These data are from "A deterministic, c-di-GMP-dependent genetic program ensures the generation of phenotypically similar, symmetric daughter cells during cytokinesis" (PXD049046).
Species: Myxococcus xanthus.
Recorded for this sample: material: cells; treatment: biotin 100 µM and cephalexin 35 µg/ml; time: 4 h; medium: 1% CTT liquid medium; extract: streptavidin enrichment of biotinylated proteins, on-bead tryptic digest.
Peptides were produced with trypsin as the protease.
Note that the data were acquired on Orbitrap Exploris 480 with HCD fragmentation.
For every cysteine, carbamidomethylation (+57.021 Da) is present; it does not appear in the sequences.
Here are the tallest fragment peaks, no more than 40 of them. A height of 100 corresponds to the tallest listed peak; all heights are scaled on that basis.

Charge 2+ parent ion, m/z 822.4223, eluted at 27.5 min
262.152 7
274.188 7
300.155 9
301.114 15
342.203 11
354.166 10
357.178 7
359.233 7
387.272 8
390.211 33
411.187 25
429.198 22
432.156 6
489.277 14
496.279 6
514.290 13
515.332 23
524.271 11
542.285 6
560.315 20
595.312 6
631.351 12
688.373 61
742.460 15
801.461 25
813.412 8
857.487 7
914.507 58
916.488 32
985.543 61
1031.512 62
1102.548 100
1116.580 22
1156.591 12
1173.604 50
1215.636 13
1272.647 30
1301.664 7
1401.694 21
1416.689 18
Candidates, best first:
#1 EIEGLADDLGAAVGASR (fairly high)
Elemental formula: C68H114N20O27
Theoretical neutral mass: 1642.8162 Da
Cleavages seen: 13 of 16
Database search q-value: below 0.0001
Measured neutral mass: 1642.830 Da
Order not shown by the fragments: E1-I2, G14-A15, S16-R17
Explained peaks:
262.152 7 y2+
274.188 7 ?
300.155 9 IEG internal
301.114 15 ?
342.203 11 ?
354.166 10 b3-H2O+
357.178 7 GLAD internal
359.233 7 ?
387.272 8 ?
390.211 33 y4+
411.187 25 b4-H2O+
429.198 22 b4+
432.156 6 ?
489.277 14 y5+
496.279 6 ?
514.290 13 a5+
515.332 23 ?
524.271 11 b5-H2O+
542.285 6 b5+
560.315 20 y6+
595.312 6 b6-H2O+
631.351 12 y7+
688.373 61 y8+
742.460 15 ?
801.461 25 y9+
813.412 8 prec-H2O++
857.487 7 ?
914.507 58 ?
916.488 32 y10+
985.543 61 ?
1031.512 62 y11+
1102.548 100 y12+
1116.580 22 ?
1156.591 12 ?
1173.604 50 ?
1215.636 13 y13+
1272.647 30 y14+
1301.664 7 ?
1401.694 21 y15+
1416.689 18 ?
Probable second peptide in the scan: LLDQGMAGDNIGALVR (2+, m/z 821.93): y2+ 274.19, b3+ 342.20, y3+ 387.27, y5+ 515.33, y7+ 742.46, y8+ 857.49, y9+ 914.51, y10+ 985.54, y11+ 1116.58, y12+ 1173.60, y13+ 1301.66, y14+ 1416.69